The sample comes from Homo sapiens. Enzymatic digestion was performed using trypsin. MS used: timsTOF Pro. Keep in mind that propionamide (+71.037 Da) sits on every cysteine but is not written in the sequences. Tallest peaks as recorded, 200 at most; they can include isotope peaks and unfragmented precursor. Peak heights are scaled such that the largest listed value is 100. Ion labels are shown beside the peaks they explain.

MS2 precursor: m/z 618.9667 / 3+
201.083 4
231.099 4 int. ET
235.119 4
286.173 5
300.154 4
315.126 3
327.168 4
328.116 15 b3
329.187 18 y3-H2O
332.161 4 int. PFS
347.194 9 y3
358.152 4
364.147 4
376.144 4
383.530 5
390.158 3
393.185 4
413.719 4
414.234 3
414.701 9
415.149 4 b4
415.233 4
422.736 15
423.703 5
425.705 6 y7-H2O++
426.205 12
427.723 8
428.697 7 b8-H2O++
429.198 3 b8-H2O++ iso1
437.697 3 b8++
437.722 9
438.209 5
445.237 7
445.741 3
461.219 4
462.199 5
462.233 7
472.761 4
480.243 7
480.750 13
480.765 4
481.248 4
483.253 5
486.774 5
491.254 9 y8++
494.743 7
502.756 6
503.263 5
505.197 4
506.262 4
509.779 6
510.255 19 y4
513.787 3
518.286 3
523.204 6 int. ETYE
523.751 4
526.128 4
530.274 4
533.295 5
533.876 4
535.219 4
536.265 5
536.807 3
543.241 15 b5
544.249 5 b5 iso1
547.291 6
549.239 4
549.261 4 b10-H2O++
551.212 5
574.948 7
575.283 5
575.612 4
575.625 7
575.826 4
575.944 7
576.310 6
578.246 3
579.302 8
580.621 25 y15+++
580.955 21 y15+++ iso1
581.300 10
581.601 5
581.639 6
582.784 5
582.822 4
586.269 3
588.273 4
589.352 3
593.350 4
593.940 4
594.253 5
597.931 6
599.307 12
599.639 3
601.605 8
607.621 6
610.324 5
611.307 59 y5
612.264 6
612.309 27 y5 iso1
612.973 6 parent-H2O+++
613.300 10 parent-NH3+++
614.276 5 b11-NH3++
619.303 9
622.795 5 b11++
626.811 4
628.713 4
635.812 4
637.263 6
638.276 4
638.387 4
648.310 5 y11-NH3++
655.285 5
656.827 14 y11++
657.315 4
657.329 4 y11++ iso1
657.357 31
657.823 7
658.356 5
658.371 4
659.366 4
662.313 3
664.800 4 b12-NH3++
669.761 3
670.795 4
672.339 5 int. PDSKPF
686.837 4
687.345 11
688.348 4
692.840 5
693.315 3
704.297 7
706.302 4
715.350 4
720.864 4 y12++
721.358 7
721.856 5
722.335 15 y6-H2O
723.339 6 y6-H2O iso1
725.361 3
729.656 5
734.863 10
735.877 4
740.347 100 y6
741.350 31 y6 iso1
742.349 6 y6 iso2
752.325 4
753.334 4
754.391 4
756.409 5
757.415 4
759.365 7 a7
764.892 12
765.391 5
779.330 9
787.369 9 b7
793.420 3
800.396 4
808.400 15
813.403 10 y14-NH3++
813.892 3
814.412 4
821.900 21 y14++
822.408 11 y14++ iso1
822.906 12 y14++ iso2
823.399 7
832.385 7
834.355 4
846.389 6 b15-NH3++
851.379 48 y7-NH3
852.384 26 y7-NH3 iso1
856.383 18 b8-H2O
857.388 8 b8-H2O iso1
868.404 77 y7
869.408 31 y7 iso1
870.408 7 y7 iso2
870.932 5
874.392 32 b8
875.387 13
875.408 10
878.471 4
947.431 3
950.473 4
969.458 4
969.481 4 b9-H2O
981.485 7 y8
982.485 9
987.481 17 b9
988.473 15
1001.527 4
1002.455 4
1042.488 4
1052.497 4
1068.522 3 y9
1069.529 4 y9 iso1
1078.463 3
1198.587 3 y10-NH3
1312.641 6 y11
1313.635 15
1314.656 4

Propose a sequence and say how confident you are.
DPDSKPFSLQETYEAK
Confidence: 99%